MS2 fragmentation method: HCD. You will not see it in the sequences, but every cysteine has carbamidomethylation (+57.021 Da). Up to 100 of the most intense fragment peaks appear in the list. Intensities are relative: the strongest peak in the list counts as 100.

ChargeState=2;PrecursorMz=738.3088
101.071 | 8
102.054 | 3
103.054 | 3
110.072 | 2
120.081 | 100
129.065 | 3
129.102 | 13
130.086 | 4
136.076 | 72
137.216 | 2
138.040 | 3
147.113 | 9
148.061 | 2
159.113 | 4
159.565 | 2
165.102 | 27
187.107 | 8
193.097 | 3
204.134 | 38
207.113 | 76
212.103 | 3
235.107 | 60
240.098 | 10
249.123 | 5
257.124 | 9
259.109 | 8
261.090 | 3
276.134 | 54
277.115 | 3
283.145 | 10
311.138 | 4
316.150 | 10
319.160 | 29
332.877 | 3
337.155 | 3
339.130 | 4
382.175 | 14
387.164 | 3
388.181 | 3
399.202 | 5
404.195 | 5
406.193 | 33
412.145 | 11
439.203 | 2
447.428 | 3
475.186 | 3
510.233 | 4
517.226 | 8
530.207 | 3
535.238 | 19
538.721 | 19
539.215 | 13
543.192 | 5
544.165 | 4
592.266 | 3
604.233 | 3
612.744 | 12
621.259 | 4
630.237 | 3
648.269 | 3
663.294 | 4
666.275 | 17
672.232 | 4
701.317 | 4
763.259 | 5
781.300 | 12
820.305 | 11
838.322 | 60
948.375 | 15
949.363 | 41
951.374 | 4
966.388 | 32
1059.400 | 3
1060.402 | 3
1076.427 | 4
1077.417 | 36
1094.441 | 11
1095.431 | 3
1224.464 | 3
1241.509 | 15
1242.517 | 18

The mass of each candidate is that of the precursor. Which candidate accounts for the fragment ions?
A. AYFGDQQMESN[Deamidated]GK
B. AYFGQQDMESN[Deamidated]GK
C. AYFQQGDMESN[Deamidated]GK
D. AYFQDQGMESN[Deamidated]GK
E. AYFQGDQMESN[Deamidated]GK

Chosen: C (AYFQQGDMESN[Deamidated]GK).

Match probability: 0.99
Fragment annotation: y1 at 147.113; y2 at 204.134; y3 at 319.160; y4 at 406.193; y5 at 535.238; y6 at 666.275; y7 at 781.300; y8 at 838.322; y9 at 966.388; y10 at 1094.441; y11 at 1241.509; y11++ at 621.259; b2 at 235.107; b3 at 382.175; b4 at 510.233; y1-H2O at 129.102; y1-NH3 at 130.086; y2-NH3 at 187.107; y4-H2O at 388.181; y5-H2O at 517.226; y6-H2O at 648.269; y8-H2O at 820.305; y9-H2O at 948.375; y9-NH3 at 949.363; y9-NH3++ at 475.186; y10-H2O at 1076.427; y10-NH3 at 1077.417; y10-H2O++ at 538.721; y10-NH3++ at 539.215; y11-NH3++ at 612.744; a2 at 207.113; int QQ at 257.124; int ME at 261.090; int FQ at 276.134; int YF-CO at 283.145; int YF at 311.138; int FQQ at 404.195; imm(Q) at 101.071; imm(E) at 102.054; imm(F) at 120.081; imm(Y) at 136.076; y11 isotope at 1242.517